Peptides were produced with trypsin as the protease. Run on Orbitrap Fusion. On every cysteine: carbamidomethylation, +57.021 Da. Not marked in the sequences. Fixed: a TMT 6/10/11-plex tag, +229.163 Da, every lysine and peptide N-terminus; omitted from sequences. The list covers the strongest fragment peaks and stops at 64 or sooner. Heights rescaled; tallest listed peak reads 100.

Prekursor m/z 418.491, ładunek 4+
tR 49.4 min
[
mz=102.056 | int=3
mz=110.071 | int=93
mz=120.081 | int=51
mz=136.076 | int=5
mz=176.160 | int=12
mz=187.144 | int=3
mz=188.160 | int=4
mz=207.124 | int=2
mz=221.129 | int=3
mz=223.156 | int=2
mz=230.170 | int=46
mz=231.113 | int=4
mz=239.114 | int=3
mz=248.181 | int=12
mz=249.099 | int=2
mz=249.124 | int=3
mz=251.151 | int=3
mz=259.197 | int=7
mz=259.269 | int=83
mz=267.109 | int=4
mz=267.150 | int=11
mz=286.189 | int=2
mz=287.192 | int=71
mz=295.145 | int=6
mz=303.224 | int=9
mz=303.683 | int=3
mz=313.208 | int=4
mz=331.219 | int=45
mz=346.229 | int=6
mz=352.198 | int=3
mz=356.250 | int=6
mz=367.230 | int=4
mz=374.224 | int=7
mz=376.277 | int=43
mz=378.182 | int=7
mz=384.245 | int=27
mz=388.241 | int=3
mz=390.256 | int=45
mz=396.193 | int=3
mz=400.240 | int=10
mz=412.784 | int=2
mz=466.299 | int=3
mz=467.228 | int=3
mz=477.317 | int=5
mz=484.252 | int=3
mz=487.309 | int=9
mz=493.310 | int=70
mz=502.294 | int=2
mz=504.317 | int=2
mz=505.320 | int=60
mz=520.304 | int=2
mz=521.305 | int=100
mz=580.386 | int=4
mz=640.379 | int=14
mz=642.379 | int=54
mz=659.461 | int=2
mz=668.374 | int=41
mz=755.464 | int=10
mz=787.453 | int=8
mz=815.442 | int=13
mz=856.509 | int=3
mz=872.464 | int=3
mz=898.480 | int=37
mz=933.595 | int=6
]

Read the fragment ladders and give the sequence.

The precursor is at m/z 418.491, its charge is 4+, and its neutral mass is 1669.935 Da.

Start at 19.018 (water plus a proton) and follow the y series from the C-terminus:
y1 376.277: +357.259 = K(+229.16)
y2 505.320: +129.043 = E
y3 642.379: +137.059 = H
y4 755.464: +113.085 = L/I
y5 856.509: +101.045 = T
The gap from the last y ion to the whole peptide (MH+) is 814.43, which corresponds to a gap of unknown composition

Series: b; read from: N-terminus; start: a proton (1.007):
b1 287.192: +286.185 = G with the terminal +229.16
b2 384.245: +97.053 = P
b3 521.305: +137.060 = H
b4 668.374: +147.069 = F
b5 815.442: +147.068 = F

Result: GPHFFTLHEK, 1669.935 Da (calculated). Note that the steps do not separate L from I.

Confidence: 0.99
Assigned peaks:
521.305 b3
110.071 immonium H
287.192 b1
493.310 a3
505.320 y2
642.379 y3
120.081 immonium F
230.170 tag ion
376.277 y1
668.374 b4
898.480 b6-H2O
384.245 b2
640.379 a4
815.442 b5
267.150 internal-FF-CO
755.464 y4
487.309 y2-H2O
787.453 a5
259.197 a1
378.182 internal-FFT-H2O
295.145 internal-FF
356.250 a2
231.113 internal-FT-H2O
267.109 internal-HE
251.151 internal-LH
249.124 internal-FT
239.114 internal-HE-CO
396.193 internal-FFT
221.129 internal-FT-CO
856.509 y5
102.056 immonium E
352.198 internal-TLH
502.294 y6 2+
249.099 internal-HE-H2O
223.156 internal-LH-CO